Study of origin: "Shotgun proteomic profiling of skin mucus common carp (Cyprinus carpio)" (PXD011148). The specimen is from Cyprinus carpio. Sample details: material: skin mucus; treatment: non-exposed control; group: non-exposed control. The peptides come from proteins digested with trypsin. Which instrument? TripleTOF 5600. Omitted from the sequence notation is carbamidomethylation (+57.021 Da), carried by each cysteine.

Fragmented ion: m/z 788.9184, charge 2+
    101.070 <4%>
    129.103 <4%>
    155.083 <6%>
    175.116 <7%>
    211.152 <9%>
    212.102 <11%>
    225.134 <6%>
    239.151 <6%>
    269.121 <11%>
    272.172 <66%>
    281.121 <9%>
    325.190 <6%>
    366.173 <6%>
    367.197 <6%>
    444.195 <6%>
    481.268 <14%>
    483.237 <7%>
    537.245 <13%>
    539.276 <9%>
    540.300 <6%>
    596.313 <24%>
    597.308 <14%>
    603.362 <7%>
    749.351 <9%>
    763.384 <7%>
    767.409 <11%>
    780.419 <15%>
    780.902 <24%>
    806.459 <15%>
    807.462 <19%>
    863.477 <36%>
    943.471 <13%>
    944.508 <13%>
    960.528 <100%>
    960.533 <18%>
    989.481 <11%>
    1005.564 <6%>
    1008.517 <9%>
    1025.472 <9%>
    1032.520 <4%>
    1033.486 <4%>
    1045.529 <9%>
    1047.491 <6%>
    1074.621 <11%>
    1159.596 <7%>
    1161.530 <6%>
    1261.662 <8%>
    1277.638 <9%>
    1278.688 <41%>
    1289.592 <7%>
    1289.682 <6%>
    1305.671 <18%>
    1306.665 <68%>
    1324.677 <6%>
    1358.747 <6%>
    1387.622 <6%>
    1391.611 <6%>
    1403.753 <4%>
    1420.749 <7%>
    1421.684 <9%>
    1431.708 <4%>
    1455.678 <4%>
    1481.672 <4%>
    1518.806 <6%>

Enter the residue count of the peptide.
Residue count: 13.

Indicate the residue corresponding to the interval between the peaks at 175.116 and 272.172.
The step is 97.056; proline (P) has residue mass 97.053 and matches it.

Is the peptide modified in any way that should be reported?
The answer is no.

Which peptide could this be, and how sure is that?
  RVLYACQLTAEPR - 99%

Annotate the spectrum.
101.070 is immonium Q, 175.116 is y1, 239.151 is b2-NH3, 272.172 is y2, 603.362 is b5, 763.384 is b6, 1045.529 is y9, 1159.596 is b10-NH3, 1305.671 is b11, 1420.749 is y12

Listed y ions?
y1, y2, y9 and y12.